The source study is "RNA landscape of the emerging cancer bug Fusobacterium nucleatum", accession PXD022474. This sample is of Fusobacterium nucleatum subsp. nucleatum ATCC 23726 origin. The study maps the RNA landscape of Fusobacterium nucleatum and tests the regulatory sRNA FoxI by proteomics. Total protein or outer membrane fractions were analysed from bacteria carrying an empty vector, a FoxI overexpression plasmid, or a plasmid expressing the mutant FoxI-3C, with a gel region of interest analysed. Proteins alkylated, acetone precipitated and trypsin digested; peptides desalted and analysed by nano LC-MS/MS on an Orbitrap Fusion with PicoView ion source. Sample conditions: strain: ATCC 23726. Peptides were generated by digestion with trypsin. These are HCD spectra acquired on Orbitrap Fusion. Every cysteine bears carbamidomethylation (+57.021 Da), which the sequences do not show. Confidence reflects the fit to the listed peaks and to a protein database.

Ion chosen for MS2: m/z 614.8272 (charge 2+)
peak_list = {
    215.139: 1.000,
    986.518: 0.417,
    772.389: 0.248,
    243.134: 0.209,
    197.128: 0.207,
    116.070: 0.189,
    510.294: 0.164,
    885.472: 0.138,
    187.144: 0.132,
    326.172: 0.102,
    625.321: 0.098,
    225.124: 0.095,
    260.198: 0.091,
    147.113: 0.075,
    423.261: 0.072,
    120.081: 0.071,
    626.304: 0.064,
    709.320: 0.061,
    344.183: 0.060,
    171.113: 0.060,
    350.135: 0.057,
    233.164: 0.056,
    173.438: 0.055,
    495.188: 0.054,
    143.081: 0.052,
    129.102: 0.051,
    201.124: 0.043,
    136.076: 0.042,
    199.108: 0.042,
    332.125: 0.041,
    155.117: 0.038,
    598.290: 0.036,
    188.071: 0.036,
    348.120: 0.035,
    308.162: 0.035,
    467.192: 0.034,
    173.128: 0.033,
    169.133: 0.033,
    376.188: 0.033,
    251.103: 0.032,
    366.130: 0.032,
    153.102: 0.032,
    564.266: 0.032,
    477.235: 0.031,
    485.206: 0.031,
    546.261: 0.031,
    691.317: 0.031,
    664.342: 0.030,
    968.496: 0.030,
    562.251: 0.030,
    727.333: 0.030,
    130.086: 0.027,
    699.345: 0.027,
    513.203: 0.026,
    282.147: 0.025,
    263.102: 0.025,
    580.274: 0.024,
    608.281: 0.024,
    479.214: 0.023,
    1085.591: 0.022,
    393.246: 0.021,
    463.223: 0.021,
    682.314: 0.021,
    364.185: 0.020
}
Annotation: 147.113 [y1 +K], 260.198 [y2 +I], 423.261 [y3 +Y], 510.294 [y4 +S], 625.321 [y5 +D], 772.389 [y6 +F], 885.472 [y7 +L], 986.518 [y8 +T], 1085.591 [y9 +V], 243.134 [b2 +[Acetyl]-TV], 344.183 [b3 +T], 129.102 [y1-H2O], 130.086 [y1-NH3], 225.124 [b2-H2O], 326.172 [b3-H2O], 116.070 [a1], 215.139 [a2], 173.128 [int. VT-CO], 201.124 [int. VT], 251.103 [int. SY], 263.102 [int. FD], 332.125 [int. FDS-H2O], 348.120 [int. DSY-H2O], 350.135 [int. FDS], 364.185 [int. SYI], 366.130 [int. DSY], 376.188 [int. LFD], 463.223 [int. LFDS], 477.235 [int. TLFD], 479.214 [int. DSYI], 513.203 [int. FDSY], 120.081 [Imm-F], 136.076 [Imm-Y]
Hits:
* [Acetyl]-TVTLFDSYIK, probability 75%
Observed mass: 1227.640 Da